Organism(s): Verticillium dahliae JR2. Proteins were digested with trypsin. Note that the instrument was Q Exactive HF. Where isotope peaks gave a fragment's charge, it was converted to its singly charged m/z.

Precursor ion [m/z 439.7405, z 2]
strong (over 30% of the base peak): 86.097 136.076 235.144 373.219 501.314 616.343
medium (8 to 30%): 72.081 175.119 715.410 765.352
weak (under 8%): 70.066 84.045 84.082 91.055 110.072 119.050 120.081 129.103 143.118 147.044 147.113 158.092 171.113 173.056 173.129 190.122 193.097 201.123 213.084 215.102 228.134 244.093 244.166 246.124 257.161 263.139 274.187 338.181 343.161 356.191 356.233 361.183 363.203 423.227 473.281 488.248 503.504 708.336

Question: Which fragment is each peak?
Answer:
m/z 175.119: y1
m/z 274.187: y2
m/z 501.314: y5
m/z 616.343: y6
m/z 715.410: y7
m/z 263.139: b2
m/z 158.092: y1-NH3
m/z 257.161: y2-NH3
m/z 356.233: y3-NH3
m/z 235.144: a2
m/z 143.118: internal-AV-CO
m/z 171.113: internal-AV
m/z 173.056: internal-DG
m/z 215.102: internal-VD
m/z 228.134: internal-GAV
m/z 244.093: internal-DGA
m/z 343.161: internal-VDGA
m/z 72.081: imm. V
m/z 136.076: imm. Y

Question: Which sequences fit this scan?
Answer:
* YVDGAVVR	confident, 98%

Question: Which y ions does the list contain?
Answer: y1, y2, y5, y6 and y7.

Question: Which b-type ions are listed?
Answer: b2.

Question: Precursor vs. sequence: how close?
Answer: Taking 439.7402 as the calculated m/z, the error equals +0.8 ppm.